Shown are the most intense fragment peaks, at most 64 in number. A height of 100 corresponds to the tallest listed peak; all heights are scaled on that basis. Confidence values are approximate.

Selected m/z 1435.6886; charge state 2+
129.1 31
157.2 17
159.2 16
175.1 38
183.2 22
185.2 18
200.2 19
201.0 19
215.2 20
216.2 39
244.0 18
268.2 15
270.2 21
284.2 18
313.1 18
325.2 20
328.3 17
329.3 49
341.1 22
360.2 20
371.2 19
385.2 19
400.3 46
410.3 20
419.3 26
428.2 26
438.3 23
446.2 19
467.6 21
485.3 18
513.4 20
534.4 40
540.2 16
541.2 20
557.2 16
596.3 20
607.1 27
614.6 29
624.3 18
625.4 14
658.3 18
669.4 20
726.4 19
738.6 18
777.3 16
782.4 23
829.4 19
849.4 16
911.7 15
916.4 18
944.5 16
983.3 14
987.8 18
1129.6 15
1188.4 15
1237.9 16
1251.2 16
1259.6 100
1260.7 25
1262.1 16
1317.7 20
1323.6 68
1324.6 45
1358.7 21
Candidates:
  SQLALTWGTETFIVPQM(ox)SNTDDMIR (very likely)
Modifications: oxidation on M17 | Formula: C124H196N32O42S2 | Mass error: +0.0 ppm | From protein: Pyruvate kinase (pyk, I7GAS3) | Residues: 403-427 | Stretches of unproven order: S1-Q2, T6-V14, P15-D21, M23-I24
Labelled peaks:
m/z 175.1: y1
m/z 419.3: y3
m/z 534.4: y4
m/z 1323.6: y11
m/z 216.2: b2
m/z 329.3: b3
m/z 400.3: b4
m/z 513.4: b5
m/z 157.2: y1-H2O
m/z 270.2: y2-H2O
m/z 596.3: b6-H2O
m/z 782.4: b7-H2O
m/z 1317.7: b12-H2O
m/z 485.3: a5
m/z 829.4: a8
m/z 159.2: imm(W)
m/z 1324.6: y11 isotope

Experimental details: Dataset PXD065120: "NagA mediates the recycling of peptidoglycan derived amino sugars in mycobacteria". Species sampled: Mycolicibacterium smegmatis. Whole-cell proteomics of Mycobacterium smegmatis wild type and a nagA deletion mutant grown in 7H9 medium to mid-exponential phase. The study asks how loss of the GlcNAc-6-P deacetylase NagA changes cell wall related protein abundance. Recorded for this sample: material: whole cells; medium: Middlebrook 7H9; time: mid-exponential phase (OD600 0.8); genotype: wild type. Peptides were generated by digestion with trypsin. Spectra from Orbitrap Fusion. The fragment scans are low resolution (about ±0.5 m/z).